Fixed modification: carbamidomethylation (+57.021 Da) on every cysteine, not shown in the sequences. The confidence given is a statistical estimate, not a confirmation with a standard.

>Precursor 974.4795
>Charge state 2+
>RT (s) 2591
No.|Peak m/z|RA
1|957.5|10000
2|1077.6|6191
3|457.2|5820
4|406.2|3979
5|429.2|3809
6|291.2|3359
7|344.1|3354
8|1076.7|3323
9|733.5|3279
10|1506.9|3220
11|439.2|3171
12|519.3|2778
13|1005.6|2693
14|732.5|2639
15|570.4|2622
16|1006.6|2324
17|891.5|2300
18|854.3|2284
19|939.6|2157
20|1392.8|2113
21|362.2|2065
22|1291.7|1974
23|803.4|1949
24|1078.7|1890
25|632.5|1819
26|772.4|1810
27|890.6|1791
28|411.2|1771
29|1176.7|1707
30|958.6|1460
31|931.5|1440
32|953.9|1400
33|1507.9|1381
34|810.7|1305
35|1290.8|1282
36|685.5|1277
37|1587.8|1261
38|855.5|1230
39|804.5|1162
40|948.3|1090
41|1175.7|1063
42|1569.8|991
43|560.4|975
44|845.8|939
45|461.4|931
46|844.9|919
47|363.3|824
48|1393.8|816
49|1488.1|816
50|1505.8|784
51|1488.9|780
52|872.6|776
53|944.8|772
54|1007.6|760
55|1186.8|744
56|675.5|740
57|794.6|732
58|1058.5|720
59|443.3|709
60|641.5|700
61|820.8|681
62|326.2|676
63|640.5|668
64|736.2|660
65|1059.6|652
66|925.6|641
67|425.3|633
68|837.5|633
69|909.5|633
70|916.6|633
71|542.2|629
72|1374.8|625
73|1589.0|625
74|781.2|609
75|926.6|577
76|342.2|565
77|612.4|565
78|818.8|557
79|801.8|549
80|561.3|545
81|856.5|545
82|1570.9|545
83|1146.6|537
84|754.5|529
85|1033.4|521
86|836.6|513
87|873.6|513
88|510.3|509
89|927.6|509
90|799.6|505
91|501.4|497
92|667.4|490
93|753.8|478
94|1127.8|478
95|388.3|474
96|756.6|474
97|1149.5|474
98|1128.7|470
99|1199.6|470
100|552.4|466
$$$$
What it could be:
1. ELSINTDVADSAGDVVSQK (prob. 99%)
Modifications: none | Calculated mass: 1946.9433 Da | Precursor mass error: +0.6 ppm | Bond coverage: 11 of 18 | Protein: Uncharacterized protein (Tb05.45E22.590, Q57Z20) | Position in protein: 302-320 | Taxon: Trypanosoma brucei | Residues the ladder does not order: E1-I4, N5-D7, S17-K19
Fragment ions: y3 362.2, y4 461.4, y5 560.4, y6 675.5, y7 732.5, y8 803.4, y9 890.6, y10 1005.6, y11 1076.7, y12 1175.7, y15 1505.8, b4-H2O 425.3, b6-NH3 641.5, b9-H2O 925.6, b12-NH3 1199.6, b16-NH3 1569.8, y8 iso1 804.5, b16-NH3 iso1 1570.9

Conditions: Taxon: Trypanosoma brucei brucei TREU927. Recorded for this sample: strain: TREU927; material: affinity-purified mitoribosomal small subunit assembly intermediate. Peptides were produced with trypsin as the protease. The experiment used LTQ Orbitrap Elite as its mass spectrometer. Fragments were measured at unit resolution, so match them within 0.5 m/z.